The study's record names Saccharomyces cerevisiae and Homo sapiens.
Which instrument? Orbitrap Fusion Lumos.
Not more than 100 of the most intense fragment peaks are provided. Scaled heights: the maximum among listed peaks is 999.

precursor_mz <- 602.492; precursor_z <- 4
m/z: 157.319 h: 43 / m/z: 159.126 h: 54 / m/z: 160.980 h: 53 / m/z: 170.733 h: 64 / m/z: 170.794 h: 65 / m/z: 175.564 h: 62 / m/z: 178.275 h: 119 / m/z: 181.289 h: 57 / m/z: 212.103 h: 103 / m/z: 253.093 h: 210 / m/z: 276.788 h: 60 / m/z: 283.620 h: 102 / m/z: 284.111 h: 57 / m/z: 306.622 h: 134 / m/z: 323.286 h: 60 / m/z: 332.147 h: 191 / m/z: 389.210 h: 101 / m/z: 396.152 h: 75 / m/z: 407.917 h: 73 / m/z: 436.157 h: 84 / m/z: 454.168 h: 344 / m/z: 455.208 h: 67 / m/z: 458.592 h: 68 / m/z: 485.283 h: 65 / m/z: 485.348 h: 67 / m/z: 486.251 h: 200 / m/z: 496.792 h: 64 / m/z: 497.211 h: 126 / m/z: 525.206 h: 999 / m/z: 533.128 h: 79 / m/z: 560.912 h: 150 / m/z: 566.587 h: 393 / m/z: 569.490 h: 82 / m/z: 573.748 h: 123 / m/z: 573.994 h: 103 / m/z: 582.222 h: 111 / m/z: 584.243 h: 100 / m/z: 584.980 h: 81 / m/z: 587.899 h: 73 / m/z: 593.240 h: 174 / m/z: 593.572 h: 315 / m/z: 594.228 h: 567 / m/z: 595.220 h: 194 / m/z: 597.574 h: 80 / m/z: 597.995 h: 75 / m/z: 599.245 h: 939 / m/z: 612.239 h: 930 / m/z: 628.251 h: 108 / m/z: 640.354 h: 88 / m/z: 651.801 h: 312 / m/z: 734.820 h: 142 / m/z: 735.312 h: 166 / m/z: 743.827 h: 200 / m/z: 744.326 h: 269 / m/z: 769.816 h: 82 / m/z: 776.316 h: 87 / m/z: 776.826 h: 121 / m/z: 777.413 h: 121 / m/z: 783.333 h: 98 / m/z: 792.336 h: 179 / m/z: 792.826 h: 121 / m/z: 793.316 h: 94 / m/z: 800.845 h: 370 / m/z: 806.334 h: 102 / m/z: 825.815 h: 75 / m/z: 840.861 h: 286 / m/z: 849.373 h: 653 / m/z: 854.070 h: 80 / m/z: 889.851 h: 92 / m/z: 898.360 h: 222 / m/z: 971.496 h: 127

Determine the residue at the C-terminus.
Lysine, K.

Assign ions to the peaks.
y5 640.354, y6 777.413, y6²⁺ 389.210, y8 971.496, y8²⁺ 486.251, y11²⁺ 651.801, y15²⁺ 898.360, y15³⁺ 599.245, y16³⁺ 628.251, b2 253.093, b4 454.168, b5 525.206, b6 612.239, b6²⁺ 306.622, y4-H2O 485.283, y13-H3PO4²⁺ 743.827, y14-H3PO4²⁺ 800.845, y15-H3PO4²⁺ 849.373, y15-NH3²⁺ 889.851, b4-H2O 436.157, b6-H2O 594.228, a5 497.211, a6 584.243, prec-H2O⁴⁺ 597.995, int(PN) 212.103, int(GHH) 332.147, y13-H3PO4²⁺ iso1 744.326

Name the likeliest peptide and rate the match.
{"HDSNASPNS(ph)DSEDGHHHNNKK": 0.85, "HDSNASPNSDS(ph)EDGHHHNNKK": 0.10}
Localization is not certain.